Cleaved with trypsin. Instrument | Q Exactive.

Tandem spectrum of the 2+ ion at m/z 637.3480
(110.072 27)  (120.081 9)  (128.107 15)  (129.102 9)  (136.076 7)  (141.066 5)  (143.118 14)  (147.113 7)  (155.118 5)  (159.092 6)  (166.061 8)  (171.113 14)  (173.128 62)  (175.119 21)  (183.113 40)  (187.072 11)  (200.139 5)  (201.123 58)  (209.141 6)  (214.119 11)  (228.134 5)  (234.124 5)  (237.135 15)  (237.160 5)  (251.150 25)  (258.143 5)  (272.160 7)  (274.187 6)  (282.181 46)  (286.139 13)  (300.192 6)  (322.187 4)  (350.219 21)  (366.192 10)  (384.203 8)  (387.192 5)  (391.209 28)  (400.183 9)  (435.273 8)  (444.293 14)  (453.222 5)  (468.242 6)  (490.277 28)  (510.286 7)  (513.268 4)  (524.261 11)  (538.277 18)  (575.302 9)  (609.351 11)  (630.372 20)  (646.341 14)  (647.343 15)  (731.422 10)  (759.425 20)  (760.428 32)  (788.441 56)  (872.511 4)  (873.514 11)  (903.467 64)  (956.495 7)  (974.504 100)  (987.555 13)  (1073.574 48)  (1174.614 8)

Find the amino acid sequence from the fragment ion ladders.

The precursor at m/z 637.3480, charge 2+, has a neutral mass of 1272.681 Da.

The y-ion series, read from the C-terminus, with a start of 19.018 (water plus a proton):
y1 175.119: +156.101 = R
y2 274.187: +99.068 = V
y4 444.293: +170.106 = tentatively A + V, or G + L/I, order unknown
y5 630.372: +186.079 = W
y6 731.422: +101.050 = T
y7 788.441: +57.019 = G
y8 903.467: +115.026 = D
y9 974.504: +71.037 = A
y10 1073.574: +99.070 = V
y11 1174.614: +101.040 = T
MH+ exceeds the last y ion by 99.07, corresponding to V

Here is the b series, read from the N-terminus and starting from a proton (1.007):
b2 201.123: +200.116 = tentatively L/I + S, or T + V, order unknown
b3 300.192: +99.069 = V

That gives VTVADGTW[170.106]VR; these steps do not settle the rest.

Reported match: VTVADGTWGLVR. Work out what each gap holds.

170.106 = GL (calculated 170.106)
Its calculated mass is 1272.683 Da, and the precursor gives 1272.681.

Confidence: 99%
Assigned peaks: 143.118 = int. VA-28, 159.092 = imm(W), 171.113 = int. VA, 173.128 = a2, 175.119 = y1, 183.113 = b2-18, 187.072 = int. AD, 201.123 = b2, 272.160 = int. TVA, 274.187 = y2, 282.181 = b3-18, 286.139 = int. VAD, 300.192 = b3, 444.293 = y4, 468.242 = b5-18, 630.372 = y5, 731.422 = y6, 788.441 = y7, 903.467 = y8, 956.495 = y9-18, 974.504 = y9, 1073.574 = y10, 1174.614 = y11